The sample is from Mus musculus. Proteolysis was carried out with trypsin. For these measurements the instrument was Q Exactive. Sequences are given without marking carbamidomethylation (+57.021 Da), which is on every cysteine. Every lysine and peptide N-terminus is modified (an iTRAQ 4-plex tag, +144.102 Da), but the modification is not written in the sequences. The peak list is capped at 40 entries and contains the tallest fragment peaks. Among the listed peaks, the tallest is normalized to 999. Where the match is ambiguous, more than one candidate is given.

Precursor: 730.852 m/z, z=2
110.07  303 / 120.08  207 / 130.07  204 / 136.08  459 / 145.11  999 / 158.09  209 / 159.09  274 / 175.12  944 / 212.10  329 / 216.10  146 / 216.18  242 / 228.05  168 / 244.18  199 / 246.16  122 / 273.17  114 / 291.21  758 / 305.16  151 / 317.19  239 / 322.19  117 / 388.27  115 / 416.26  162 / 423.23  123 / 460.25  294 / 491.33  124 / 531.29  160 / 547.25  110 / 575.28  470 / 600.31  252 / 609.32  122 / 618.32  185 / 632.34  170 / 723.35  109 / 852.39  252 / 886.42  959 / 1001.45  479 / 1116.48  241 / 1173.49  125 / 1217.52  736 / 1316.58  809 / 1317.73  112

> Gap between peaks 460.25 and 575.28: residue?
Subtraction gives 115.03, which matches the residue mass of aspartate (D) (115.03).

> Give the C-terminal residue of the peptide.
Arginine, symbol R.

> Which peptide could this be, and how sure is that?
VTDDYNWTFR
Estimated confidence: 99%
Also possible: n/a

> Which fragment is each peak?
mz,ion
145.11,tag ion
886.42,y6
175.12,y1
1217.52,y9
1001.45,y7
575.28,b4
136.08,Imm-Y
460.25,b3
159.09,Imm-W
852.39,b6
216.18,a1
1116.48,y8
158.09,y1-NH3
120.08,Imm-F
244.18,b1
305.16,y2-NH3
423.23,y3
609.32,y4
322.19,y2
723.35,y5

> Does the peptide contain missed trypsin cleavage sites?
No, none.